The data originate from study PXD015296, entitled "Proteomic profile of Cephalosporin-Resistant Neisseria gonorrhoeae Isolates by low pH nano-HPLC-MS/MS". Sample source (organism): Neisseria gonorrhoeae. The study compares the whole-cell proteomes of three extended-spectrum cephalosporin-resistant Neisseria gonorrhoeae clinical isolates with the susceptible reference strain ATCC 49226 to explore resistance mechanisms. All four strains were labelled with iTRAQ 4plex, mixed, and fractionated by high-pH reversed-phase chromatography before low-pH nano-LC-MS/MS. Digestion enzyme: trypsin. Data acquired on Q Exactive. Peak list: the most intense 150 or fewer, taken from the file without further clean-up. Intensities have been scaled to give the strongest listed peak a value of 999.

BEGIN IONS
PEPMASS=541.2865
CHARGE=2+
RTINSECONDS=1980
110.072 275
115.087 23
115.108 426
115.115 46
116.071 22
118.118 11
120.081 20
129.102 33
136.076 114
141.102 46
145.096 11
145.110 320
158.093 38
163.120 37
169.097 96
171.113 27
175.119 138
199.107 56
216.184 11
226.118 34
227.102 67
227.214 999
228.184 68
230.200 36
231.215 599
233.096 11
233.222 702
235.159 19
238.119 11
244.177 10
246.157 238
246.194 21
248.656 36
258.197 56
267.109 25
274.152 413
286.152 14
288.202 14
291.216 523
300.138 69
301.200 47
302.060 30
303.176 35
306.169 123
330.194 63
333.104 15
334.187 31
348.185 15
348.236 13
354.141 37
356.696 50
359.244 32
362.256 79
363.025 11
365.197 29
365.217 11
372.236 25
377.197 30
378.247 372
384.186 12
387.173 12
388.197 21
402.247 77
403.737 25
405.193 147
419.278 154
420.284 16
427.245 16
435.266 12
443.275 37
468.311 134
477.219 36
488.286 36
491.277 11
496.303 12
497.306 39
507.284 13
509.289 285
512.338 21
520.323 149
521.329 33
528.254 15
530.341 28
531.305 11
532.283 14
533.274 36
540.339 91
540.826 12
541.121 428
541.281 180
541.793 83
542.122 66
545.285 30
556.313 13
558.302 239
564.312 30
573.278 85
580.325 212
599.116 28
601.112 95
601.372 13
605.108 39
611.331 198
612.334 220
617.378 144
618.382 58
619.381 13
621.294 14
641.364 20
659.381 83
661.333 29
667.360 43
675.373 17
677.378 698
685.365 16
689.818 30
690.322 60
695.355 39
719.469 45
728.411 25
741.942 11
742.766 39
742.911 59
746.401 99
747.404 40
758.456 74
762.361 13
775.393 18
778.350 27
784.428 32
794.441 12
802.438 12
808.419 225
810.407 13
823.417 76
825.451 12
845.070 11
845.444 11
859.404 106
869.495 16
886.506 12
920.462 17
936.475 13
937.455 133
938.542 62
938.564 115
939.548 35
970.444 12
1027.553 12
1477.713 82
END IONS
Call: [+144.1021]-EMPAMSK[+144.1021] (almost certain)
Chemical formula: C40[13C]6H80N10[15N]2O13S2
Mass error: +3.1 ppm
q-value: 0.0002
Measured neutral mass: 1080.558 Da
Stretches of unproven order: none
Peak annotations: 291.216 is y(1) | 378.247 is y(2) | 509.289 is y(3) | 580.325 is y(4) | 677.378 is y(5) | 808.419 is y(6) | 274.152 is b(1) | 405.193 is b(2) | 573.278 is b(4) | 491.277 is y(3)-H2O | 246.157 is a(1) | 377.197 is a(2) | 545.285 is a(4) | 532.283 is precursor-H2O²⁺ | 541.281 is precursor²⁺ | 300.138 is internal MPA | 387.173 is internal PAMS | 145.110 is cleaved tag | 115.108 is reporter ion | 115.115 is reporter ion